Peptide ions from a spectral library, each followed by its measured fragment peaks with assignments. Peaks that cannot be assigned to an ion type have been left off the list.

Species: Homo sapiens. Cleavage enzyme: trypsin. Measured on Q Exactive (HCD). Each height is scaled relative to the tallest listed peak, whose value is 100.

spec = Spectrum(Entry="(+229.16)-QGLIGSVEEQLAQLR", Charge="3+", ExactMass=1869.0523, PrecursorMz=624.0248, Mz=np.array([528.335, 487.299, 767.462, 785.472, 600.383, 415.250, 641.419, 698.441, 986.526, 728.442, 857.484, 500.340, 175.119, 416.262, 757.478, 241.082, 288.203, 358.229, 884.541, 711.415, 1013.583, 271.177, 240.098, 313.187, 158.093, 230.170, 200.103, 968.516, 613.423, 258.109, 866.532, 399.235, 856.545, 839.473, 259.092, 229.118, 1142.625]), rel=np.array([100, 56, 52, 49, 38, 38, 38, 37, 30, 30, 28, 27, 24, 21, 14, 14, 14, 14, 13, 11, 11, 10, 9, 9, 8, 8, 8, 8, 7, 7, 7, 6, 6, 6, 6, 6, 6]), annotation=["b3+", "y4+", "b6-H2O+", "b6+", "y5+", "b2+", "b4+", "b5+", "y8+", "y6+", "y7+", "a3+", "y1+", "y3+", "a6+", "internal-EE-H2O", "y2+", "b1+", "b7+", "y6-NH3+", "b8+", "y2-NH3+", "internal-EQ-H2O", "internal-QLA", "y1-NH3+", "cleaved tag", "internal-AQ", "y8-H2O+", "a4+", "internal-EQ", "b7-H2O+", "y3-NH3+", "a7+", "y7-H2O+", "internal-EE", "internal-VE", "b9+"])
Certainty: very high

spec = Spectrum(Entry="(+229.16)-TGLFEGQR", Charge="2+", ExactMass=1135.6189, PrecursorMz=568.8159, Mz=np.array([230.170, 120.081, 501.323, 175.119, 360.199, 648.391, 473.328, 777.432, 388.240, 331.217]), rel=np.array([100, 30, 22, 22, 20, 17, 10, 10, 8, 7]), annotation=["cleaved tag", "imm F", "b3+", "y1+", "y3+", "b4+", "a3+", "b5+", "b2+", "b1+"])
Certainty: very high

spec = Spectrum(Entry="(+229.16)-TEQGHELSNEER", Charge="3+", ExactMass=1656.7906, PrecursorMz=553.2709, Mz=np.array([645.340, 747.363, 876.403, 391.703, 634.279, 175.119, 588.319, 304.162, 456.224, 460.260, 230.170, 331.218, 858.391, 158.092, 617.345, 432.265, 782.397, 287.134, 560.326, 530.221, 547.245, 512.766, 267.109, 754.403, 1013.463, 730.336]), rel=np.array([100, 50, 40, 38, 35, 34, 33, 28, 24, 23, 22, 13, 10, 10, 10, 5, 5, 5, 4, 3, 3, 3, 3, 3, 3, 3]), annotation=["b4+", "y6+", "y7+", "b5++", "y5+", "y1+", "b3+", "y2+", "b6++", "b2+", "cleaved tag", "b1+", "y7-H2O+", "y1-NH3+", "a4+", "a2+", "b5+", "y2-NH3+", "a3+", "y4-NH3+", "y4+", "b7++", "internal-HE", "a5+", "y8+", "y6-NH3+"])
Certainty: very high

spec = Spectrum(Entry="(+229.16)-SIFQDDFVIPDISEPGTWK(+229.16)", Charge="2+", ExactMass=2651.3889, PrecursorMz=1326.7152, Mz=np.array([817.479, 935.473, 1082.538, 1181.607, 317.204, 1358.723, 230.171, 376.277, 430.287, 820.442, 562.359, 1294.690, 577.357, 705.417, 1054.539, 402.293, 1033.560, 1146.638, 946.524, 289.208, 1153.615, 1471.802, 213.088, 549.363, 120.081]), rel=np.array([100, 77, 59, 42, 41, 38, 38, 35, 32, 29, 26, 25, 23, 15, 15, 15, 13, 12, 9, 8, 7, 7, 6, 6, 5]), annotation=["y5+", "b6+", "b7+", "b8+", "b1+", "y10+", "cleaved tag", "y1+", "b2+", "b5+", "y2+", "b9+", "b3+", "b4+", "a7+", "a2+", "y7+", "y8+", "y6+", "a1+", "a8+", "y11+", "internal-PD", "a3+", "imm F"])
Certainty: high